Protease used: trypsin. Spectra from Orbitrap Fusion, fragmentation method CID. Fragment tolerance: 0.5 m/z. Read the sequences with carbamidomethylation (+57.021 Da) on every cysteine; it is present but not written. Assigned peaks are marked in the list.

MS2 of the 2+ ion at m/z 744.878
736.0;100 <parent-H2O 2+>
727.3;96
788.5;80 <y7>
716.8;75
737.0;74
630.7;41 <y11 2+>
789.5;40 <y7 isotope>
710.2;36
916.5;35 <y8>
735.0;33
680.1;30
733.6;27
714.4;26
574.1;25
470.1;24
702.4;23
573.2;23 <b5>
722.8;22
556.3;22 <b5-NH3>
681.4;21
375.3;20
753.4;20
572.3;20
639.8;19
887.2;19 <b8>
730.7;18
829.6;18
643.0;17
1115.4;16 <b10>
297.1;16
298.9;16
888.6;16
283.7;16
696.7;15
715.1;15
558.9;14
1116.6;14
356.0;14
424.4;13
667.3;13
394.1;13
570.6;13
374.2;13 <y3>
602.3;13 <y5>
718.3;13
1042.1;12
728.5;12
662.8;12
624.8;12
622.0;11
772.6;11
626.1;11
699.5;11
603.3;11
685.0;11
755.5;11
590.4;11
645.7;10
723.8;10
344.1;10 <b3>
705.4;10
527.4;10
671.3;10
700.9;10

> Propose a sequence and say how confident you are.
{"LDDTQKADLDQAR": "99%"}

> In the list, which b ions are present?
b3, b5, b8 and b10.

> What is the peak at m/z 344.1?
m/z 344.1: b3, the first 3 residues (LDD), charge 1+.